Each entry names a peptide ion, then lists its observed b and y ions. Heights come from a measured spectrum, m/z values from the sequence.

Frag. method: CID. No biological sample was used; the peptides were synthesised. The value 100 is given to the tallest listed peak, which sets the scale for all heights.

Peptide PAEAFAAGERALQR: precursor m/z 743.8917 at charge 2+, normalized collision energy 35
298.140 10 b3
303.178 3 y2
369.177 13 b4
416.262 3 y3
450.754 2 y8++
486.273 3 y9++
487.299 20 y4
500.746 2 b10++
516.245 6 b5
536.265 2 b11++
559.807 7 y10++
587.282 71 b6
592.807 2 b12++
595.325 100 y11++
643.400 25 y5
656.836 6 b13++
658.320 8 b7
659.847 9 y12++
695.365 4 y13++
715.341 3 b8
829.464 7 y7
844.384 7 b9
900.501 4 y8
971.538 5 y9
1000.485 8 b10
1071.522 5 b11
1118.607 2 y10
1184.606 7 b12
1312.664 27 b13

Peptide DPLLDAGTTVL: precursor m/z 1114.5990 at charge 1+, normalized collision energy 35
439.255 6 b4
554.282 5 b5
625.319 4 b6
682.341 5 b7
783.388 17 b8
789.435 3 y8
884.436 29 b9
983.504 100 b10

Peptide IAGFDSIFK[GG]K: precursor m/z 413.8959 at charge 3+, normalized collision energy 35
147.113 2 y1
185.128 16 b2
268.663 18 y3++
325.205 9 y4++
368.721 5 y5++
389.251 17 y2
426.235 2 y6++
499.769 4 y7++
504.245 6 b5
528.280 84 y8++
536.319 100 y3
563.798 68 y9++
591.277 31 b6
649.403 5 y4
704.361 7 b7
736.435 2 y5
851.430 2 b8

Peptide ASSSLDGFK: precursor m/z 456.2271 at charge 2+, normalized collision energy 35
147.113 3 y1
159.076 24 b2
351.203 11 y3
377.193 21 y7++
420.709 11 y8++
446.225 11 b5
466.230 13 y4
561.251 5 b6
579.314 16 y5
666.346 24 y6
753.378 100 y7
765.341 5 b8
840.410 8 y8

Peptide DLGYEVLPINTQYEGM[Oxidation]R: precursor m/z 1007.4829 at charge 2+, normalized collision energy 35
379.176 1 y3
449.203 2 b4
508.218 2 y4
578.246 3 b5
671.282 3 y5
677.314 15 b6
783.385 1 y13++
790.398 38 b7
799.340 2 y6
893.427 2 y15++
900.388 4 y7
1014.431 3 y8
1114.578 1 b10
1127.515 1 y9
1224.568 100 y10
1337.652 18 y11
1343.684 1 b12
1436.720 4 y12
1565.763 1 y13

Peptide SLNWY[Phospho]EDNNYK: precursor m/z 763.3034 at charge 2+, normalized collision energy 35
310.176 5 y2
315.166 7 b3
391.669 1 y6++
424.219 6 y3
501.246 17 b4
513.184 1 y7++
538.262 11 y4
606.224 12 y8++
653.289 13 y5
663.245 100 y9++
719.787 11 y10++
744.275 17 b5
782.332 32 y6
873.318 5 b6
988.345 4 b7
1025.361 79 y7
1102.388 3 b8
1211.441 40 y8
1216.431 5 b9
1325.483 12 y9
1379.494 7 b10

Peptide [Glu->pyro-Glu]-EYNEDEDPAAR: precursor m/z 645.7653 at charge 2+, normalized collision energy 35
246.156 10 y2
275.103 5 b2
317.193 5 y3
387.175 6 y7++
389.146 15 b3
414.246 100 y4
451.696 4 y8++
508.718 18 y9++
518.188 65 b4
529.273 85 y5
590.249 10 y10++
633.215 36 b5
658.315 35 y6
762.258 67 b6
773.342 62 y7
877.285 46 b7
902.385 10 y8
974.337 6 b8
1016.428 2 y9
1045.375 8 b9
1116.412 20 b10

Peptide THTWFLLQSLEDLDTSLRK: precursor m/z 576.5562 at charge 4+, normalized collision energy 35
303.214 1 y2
337.158 1 b5++
393.700 29 b6++
397.219 1 y10+++
416.748 2 y7++
426.230 3 y11+++
450.242 100 b7++
468.916 33 y12+++
474.261 5 y8++
506.611 47 y13+++
514.272 22 b8++
526.241 2 b4
538.783 40 y9++
544.305 12 y14+++
557.788 29 b9++
593.328 1 y15+++
595.325 17 y10++
604.378 1 y5
614.330 3 b10++
638.841 59 y11++
655.354 2 y16+++
673.309 20 b5
678.851 1 b11++
702.870 87 y12++
759.412 58 y13++
786.393 48 b6
815.954 7 y14++
899.477 12 b7
900.944 7 b15++

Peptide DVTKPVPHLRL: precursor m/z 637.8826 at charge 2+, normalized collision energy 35
215.103 2 b2
271.153 1 b5++
288.203 2 y2
316.150 4 b3
401.287 2 y3
416.264 2 y7++
480.311 11 y8++
494.285 2 b9++
530.835 6 y9++
538.346 2 y4
541.298 2 b5
572.335 6 b10++
580.369 14 y10++
734.467 3 y6
831.520 100 y7
959.615 3 y8
987.562 1 b9
1060.663 2 y9

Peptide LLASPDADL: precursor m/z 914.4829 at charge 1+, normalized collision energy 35
385.245 2 b4
482.297 3 b5
530.246 81 y5
597.324 8 b6
617.278 45 y6
668.361 23 b7
688.315 15 y7
783.388 100 b8
801.399 12 y8